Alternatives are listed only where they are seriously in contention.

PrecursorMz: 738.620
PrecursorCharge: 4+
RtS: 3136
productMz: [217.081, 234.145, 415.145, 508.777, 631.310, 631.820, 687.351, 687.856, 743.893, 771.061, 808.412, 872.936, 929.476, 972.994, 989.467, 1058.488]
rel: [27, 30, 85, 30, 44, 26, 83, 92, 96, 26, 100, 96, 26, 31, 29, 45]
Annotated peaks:
  234.145 y2
  508.777 y8(2+)
  687.351 y11(2+)
  743.893 y12(2+)
  808.412 y13(2+)
  872.936 y14(2+)
  929.476 y15(2+)
  972.994 y16(2+)
  217.081 b2
  415.145 b4-18
  989.467 b9-18
  687.856 y11(2+) iso1
Candidate sequences:
  ESDTPLHQVSIEEILEDQRIEQQSK: fairly confident
PTMs: none
Formula: C124H203N35O48
Calculated monoisotopic mass: 2950.4520 Da
Explained intensity: 84%
Bond coverage: 9 of 24

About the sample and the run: Sample organism: Xenopus laevis. Peptides were produced with trypsin as the protease. Tandem mass spectra were obtained on Q Exactive Plus.